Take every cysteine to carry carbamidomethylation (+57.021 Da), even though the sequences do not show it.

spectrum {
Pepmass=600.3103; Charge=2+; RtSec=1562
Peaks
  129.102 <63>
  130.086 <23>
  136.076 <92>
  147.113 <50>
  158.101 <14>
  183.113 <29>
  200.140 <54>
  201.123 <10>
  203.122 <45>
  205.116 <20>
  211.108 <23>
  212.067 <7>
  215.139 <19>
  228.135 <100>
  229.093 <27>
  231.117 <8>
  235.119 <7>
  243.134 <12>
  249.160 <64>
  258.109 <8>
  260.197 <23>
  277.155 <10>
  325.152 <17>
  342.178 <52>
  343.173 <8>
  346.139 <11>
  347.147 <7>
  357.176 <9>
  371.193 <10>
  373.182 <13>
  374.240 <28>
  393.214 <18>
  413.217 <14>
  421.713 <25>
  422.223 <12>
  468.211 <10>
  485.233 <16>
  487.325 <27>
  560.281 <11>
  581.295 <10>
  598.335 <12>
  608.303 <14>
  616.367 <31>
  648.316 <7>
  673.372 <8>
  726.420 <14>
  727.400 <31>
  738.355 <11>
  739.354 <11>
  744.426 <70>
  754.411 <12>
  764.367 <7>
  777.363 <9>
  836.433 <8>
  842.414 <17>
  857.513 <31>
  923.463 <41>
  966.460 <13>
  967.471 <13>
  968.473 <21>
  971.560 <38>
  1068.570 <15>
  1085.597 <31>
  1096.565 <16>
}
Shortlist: {"YISYIFHEK": "99%"}
Chemical formula: C59H82N12O15
Calculated mass: 1198.6023 Da
Intensity explained: 26%
Cleavages seen: 6 of 8
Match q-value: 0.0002
Peaks accounted for:
129.102 y1-H2O
130.086 y1-NH3
136.076 immonium Y
147.113 y1
249.160 a2
277.155 b2
413.217 y3
560.281 y4
673.372 y5
836.433 y6
923.463 y7

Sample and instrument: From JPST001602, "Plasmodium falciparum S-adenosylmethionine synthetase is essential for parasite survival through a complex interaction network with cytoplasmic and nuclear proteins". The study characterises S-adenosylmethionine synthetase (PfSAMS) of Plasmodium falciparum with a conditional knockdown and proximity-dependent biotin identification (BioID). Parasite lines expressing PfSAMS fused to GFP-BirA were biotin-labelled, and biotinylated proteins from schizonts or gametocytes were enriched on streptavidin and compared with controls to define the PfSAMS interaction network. The proteins had been digested by trypsin. Precursor fragmentation: HCD.